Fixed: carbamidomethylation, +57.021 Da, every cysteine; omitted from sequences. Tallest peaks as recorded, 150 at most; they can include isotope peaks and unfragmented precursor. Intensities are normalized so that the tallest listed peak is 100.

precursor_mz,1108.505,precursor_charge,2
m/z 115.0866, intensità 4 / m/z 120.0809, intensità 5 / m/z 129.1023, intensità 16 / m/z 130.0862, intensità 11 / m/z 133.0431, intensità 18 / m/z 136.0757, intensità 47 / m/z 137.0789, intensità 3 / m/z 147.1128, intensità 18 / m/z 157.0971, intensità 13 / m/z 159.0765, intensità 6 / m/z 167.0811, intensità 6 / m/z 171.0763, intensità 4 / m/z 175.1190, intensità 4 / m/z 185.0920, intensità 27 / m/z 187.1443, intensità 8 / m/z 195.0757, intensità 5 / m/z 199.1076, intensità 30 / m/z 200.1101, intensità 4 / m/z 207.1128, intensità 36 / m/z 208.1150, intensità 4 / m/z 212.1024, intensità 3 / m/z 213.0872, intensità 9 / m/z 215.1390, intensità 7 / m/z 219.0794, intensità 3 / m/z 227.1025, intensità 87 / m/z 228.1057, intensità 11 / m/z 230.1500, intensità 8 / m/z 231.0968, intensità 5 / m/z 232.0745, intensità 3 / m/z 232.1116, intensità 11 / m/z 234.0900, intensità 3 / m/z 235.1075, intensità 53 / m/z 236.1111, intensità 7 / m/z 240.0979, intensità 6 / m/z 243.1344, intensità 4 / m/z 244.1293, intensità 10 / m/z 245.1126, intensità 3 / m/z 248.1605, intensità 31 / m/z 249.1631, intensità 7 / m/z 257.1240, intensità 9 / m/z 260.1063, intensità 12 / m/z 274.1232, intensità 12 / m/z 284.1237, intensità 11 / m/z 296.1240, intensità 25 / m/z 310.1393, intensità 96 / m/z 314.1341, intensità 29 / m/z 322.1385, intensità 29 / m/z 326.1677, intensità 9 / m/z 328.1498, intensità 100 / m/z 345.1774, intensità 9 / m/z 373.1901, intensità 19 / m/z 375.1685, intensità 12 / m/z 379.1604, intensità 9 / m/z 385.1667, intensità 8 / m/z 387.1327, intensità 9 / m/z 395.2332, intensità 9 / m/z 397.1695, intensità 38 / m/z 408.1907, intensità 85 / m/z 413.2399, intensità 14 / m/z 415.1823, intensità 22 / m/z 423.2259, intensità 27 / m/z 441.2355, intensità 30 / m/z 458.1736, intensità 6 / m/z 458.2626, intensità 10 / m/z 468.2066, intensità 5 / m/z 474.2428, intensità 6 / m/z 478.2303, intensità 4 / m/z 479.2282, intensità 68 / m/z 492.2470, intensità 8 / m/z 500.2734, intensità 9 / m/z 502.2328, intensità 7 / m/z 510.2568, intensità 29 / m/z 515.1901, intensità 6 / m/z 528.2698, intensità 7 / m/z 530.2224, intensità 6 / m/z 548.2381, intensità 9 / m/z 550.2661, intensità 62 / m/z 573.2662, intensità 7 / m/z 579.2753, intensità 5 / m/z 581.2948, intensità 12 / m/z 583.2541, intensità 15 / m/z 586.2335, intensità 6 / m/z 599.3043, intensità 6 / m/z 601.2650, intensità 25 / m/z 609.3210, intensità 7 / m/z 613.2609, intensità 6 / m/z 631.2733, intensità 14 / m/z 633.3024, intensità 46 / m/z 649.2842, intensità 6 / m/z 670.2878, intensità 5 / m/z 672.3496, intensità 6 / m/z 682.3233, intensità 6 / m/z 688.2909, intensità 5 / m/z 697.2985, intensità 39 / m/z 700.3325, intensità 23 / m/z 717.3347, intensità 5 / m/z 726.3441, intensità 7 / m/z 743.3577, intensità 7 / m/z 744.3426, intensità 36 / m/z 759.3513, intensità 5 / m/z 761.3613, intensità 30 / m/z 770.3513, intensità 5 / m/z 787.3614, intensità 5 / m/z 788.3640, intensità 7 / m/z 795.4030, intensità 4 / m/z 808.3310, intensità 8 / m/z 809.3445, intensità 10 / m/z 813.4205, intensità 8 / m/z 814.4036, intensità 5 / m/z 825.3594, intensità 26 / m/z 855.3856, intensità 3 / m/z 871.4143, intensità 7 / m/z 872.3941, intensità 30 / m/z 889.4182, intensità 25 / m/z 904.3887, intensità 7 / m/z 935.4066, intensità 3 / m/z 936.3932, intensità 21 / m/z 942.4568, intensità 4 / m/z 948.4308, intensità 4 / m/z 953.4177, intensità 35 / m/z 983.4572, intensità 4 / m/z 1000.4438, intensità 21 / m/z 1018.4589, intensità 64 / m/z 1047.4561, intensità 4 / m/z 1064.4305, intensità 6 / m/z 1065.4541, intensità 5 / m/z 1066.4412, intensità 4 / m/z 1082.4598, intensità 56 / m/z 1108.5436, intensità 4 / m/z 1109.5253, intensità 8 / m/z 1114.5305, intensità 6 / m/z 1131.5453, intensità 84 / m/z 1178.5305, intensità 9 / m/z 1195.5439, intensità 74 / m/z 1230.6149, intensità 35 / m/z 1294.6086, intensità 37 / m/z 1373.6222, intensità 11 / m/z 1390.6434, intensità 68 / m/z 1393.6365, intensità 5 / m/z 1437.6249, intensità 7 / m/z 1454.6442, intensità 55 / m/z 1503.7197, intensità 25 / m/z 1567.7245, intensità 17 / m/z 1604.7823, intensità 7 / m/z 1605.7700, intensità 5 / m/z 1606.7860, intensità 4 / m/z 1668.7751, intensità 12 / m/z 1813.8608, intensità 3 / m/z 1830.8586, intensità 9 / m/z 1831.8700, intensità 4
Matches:
1. YASPETLCVLEQQM(+15.99)AACTK (99%)
Modifications: oxidation on M14
Formula: C92H150N24O33S3
Cleavages seen: 16 of 18
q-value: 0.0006
Order not fixed by the main ion series: Y1-A2, P4-E5
Peaks accounted for:
- 147.1128: y1
- 248.1605: y2
- 408.1907: y3
- 479.2282: y4
- 550.2661: y5
- 697.2985: y6
- 825.3594: y7
- 953.4177: y8
- 1082.4598: y9
- 1195.5439: y10
- 1294.6086: y11
- 1454.6442: y12
- 1567.7245: y13
- 1668.7751: y14
- 235.1075: b2
- 322.1385: b3
- 548.2381: b5
- 649.2842: b6
- 129.1023: y1-H2O
- 130.0862: y1-NH3
- 230.1500: y2-H2O
- 633.3024: y6-CH4SO
- 761.3613: y7-CH4SO
- 808.3310: y7-NH3
- 889.4182: y8-CH4SO
- 935.4066: y8-H2O
- 936.3932: y8-NH3
- 1131.5453: y10-CH4SO
- 1230.6149: y11-CH4SO
- 1390.6434: y12-CH4SO
- 1437.6249: y12-NH3
- 1503.7197: y13-CH4SO
- 1604.7823: y14-CH4SO
- 1018.4589: y18-NH3(2+)
- 530.2224: b5-H2O
- 631.2733: b6-H2O
- 904.3887: b8-H2O
- 207.1128: a2
- 157.0971: SP-CO internal
- 159.0765: AS internal
- 167.0811: SP-H2O internal
- 185.0920: SP internal
- 187.1443: TL-CO internal
- 199.1076: PE-CO internal
- 213.0872: ET-H2O internal
- 215.1390: TL internal
- 219.0794: M(+15.99)A internal
- 227.1025: PE internal
- 231.0968: ET internal
- 232.0745: AC internal
- 232.1116: CV-CO internal
- 243.1344: LE internal
- 257.1240: QQ internal
- 260.1063: CV internal
- 274.1232: LC internal
- 296.1240: SPE-H2O internal
- 310.1393: PET-H2O internal
- 314.1341: SPE internal
- 328.1498: PET internal
- 373.1901: LCV internal
- 375.1685: TLC internal
- 415.1823: SPET internal
- 441.2355: PETL internal
- 502.2328: CVLE internal
- 601.2650: PETLC internal
- 700.3325: PETLCV internal
- 133.0431: C(cam) immonium
- 136.0757: Y immonium
- 137.0789: Y immonium M+1
- 200.1101: PE-CO internal M+1
- 208.1150: a2 M+1
- 228.1057: PE internal M+1
- 236.1111: b2 M+1
- 249.1631: y2 M+1

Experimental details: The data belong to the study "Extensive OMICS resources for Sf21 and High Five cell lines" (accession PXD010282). The study covers Spodoptera frugiperda and Trichoplusia ni. Experimental condition: strain: Sf21; material: cells; extract: tryptic peptides, high pH reversed-phase prefractionated; method: MaxQuant Andromeda peak list, HCD FTMS. Proteolytic enzyme: trypsin. These are deconvoluted peaks, so an ion of higher charge, the precursor included, can appear at its 1+ m/z.